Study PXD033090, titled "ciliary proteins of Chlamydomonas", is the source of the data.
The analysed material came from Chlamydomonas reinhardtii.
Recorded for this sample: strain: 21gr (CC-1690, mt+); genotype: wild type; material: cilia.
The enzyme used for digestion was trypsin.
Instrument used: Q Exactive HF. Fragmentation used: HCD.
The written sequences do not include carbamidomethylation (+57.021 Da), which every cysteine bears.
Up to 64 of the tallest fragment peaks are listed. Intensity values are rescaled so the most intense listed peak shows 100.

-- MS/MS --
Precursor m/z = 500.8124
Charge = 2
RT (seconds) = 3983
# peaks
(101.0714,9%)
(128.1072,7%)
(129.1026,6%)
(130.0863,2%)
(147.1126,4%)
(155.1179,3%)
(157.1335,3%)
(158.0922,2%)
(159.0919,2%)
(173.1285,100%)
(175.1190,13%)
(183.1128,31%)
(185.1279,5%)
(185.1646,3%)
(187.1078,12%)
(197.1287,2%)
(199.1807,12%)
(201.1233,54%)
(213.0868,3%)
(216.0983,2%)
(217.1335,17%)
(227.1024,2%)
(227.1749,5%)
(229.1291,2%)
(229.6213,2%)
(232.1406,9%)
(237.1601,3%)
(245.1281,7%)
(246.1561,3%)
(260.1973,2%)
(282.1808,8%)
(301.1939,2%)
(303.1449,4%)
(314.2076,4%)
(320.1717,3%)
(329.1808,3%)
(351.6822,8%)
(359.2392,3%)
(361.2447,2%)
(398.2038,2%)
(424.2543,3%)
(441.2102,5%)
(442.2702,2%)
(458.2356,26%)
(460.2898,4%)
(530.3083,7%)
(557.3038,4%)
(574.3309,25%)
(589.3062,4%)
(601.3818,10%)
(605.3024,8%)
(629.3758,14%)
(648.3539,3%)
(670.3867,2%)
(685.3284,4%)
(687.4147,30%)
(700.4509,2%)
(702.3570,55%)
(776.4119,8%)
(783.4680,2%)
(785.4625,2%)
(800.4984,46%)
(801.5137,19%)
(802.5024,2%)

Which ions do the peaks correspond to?
175.1190 y1 +R, 246.1561 y2 +A, 359.2392 y3 +L, 460.2898 y4 +T, 574.3309 y5 +N, 687.4147 y6 +L, 800.4984 y7 +I, 201.1233 b2 +TV, 314.2076 b3 +I, 158.0922 y1-NH3, 229.1291 y2-NH3, 557.3038 y5-NH3, 670.3867 y6-NH3, 783.4680 y7-NH3, 183.1128 b2-H2O, 173.1285 a2, 157.1335 internal-LA-CO, 185.1279 internal-LA, 199.1807 internal-IL-CO, 216.0983 internal-NT, 227.1749 internal-IL, 329.1808 internal-LNT

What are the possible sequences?
TVILNTLAR
Confidence in the match: almost certain

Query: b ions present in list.
b2 and b3.

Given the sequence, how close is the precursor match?
Taking 500.8111 as the calculated m/z, the error equals +2.6 ppm.

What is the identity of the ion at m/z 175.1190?
mz=175.1190; ion=y1; description=the last residue (R), charge 1+

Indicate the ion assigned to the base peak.
The peak at m/z 173.1285 belongs to a2, i.e. the first 2 residues (TV), charge 1+, minus CO.